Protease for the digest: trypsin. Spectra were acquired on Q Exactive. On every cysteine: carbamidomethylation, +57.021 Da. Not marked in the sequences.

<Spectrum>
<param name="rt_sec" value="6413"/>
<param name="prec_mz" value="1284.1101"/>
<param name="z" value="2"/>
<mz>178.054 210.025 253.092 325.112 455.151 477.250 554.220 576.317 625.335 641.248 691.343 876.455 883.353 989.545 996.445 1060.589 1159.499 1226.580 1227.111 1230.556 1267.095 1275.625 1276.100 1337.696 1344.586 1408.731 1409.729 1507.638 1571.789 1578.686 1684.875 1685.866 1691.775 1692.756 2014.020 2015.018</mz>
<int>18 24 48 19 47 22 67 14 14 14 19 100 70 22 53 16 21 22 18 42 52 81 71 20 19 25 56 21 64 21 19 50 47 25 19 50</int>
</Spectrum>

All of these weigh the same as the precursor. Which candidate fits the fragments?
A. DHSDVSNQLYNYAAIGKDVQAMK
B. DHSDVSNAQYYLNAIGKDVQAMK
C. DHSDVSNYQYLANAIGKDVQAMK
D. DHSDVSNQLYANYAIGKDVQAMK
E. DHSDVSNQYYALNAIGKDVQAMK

D

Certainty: very strong, 99%
Annotated peaks:
* 253.092 = b(2)
* 455.151 = b(4)
* 477.250 = y(4)
* 554.220 = b(5)
* 576.317 = y(5)
* 641.248 = b(6)
* 691.343 = y(6)
* 876.455 = y(8)
* 883.353 = b(8)
* 989.545 = y(9)
* 996.445 = b(9)
* 1060.589 = y(10)
* 1159.499 = b(10)
* 1226.580 = y(22)++
* 1230.556 = b(11)
* 1275.625 = parent-NH3++
* 1337.696 = y(12)
* 1344.586 = b(12)
* 1408.731 = y(13)
* 1507.638 = b(13)
* 1571.789 = y(14)
* 1578.686 = b(14)
* 1684.875 = y(15)
* 1691.775 = b(15)
* 2014.020 = y(18)